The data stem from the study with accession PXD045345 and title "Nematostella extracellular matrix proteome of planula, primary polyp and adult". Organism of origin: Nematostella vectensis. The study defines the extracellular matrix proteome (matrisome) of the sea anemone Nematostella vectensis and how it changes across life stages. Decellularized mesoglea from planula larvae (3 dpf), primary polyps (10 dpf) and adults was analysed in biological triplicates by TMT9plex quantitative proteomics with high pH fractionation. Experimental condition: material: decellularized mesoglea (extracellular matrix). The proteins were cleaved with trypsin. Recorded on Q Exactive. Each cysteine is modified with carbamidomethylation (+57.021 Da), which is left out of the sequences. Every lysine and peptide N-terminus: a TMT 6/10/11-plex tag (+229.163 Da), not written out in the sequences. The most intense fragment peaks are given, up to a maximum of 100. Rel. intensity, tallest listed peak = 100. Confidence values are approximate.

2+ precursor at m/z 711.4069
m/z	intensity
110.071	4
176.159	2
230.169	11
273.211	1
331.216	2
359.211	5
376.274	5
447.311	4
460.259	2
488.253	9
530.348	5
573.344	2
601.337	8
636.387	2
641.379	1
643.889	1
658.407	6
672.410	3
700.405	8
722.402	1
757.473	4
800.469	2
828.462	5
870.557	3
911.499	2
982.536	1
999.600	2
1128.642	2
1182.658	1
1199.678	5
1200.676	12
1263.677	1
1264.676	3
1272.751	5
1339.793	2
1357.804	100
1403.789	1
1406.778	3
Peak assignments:
ion	m/z
y1	376.27
y2	447.31
y4	722.40
b1	359.21
b2	488.25
b3	601.34
b4	700.41
b5	828.46
y3-CH4SO	530.35
y4-CH4SO	658.41
y5-CH4SO	757.47
y6-CH4SO	870.56
y7-CH4SO	999.60
b6-CH4SO	911.50
b7-CH4SO	982.54
a1	331.22
a2	460.26
a3	573.34
a4	672.41
a5	800.47
tag ion	230.17
Candidate sequences:
1) EELVQM[+15.9949]AK | near certain
Molecular formula: C56[13C]8H110N12[15N]2O19S; Mass error: -0.6 ppm; Matched intensity: 38%; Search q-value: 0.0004; Protein: 14-3-3 domain-containing protein (NEMVEDRAFT_v1g184113, A7S0E0); Location: 5-12; Taxon: Nematostella vectensis; Measured neutral mass: 1420.799 Da